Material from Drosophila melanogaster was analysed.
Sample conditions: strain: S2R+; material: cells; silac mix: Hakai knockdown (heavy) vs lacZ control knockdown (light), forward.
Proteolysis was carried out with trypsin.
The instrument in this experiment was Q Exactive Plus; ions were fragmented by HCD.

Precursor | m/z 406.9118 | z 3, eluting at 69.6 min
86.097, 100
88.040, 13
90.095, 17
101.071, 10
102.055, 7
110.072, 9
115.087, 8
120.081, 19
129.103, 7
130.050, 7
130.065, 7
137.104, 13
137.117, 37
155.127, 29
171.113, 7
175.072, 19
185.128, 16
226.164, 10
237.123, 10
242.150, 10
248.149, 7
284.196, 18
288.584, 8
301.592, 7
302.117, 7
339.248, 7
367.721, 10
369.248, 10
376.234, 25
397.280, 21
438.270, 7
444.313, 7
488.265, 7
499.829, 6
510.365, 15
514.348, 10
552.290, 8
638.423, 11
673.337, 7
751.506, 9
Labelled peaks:
  185.128 y1 +R[+10.0083]
  284.196 y2 +V
  397.280 y3 +L
  510.365 y4 +L
  638.423 y5 +Q
  751.506 y6 +I
  444.313 y7^2 +K[+8.0142]
  499.829 y8-H2O^2
  88.040 a1
  175.072 a2
  242.150 IQ internal
  86.097 immonium L/I
  101.071 immonium Q
  102.055 immonium E
Candidate: DSEK[+8.0142]IQLLVR[+10.0083]
Chance of being right: 99%
Modifications: a heavy SILAC label on K4 and a heavy SILAC label on R10 | Molecular formula: C40[13C]12H93N9[15N]6O17 | Theoretical neutral mass: 1217.7099 Da | Intensity explained: 47% | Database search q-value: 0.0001 | From protein: Nuclear pore complex protein Nup50 (Nup50, Q7K0D8) | Protein positions: 489-498 | Order not shown by the fragments: D1-E3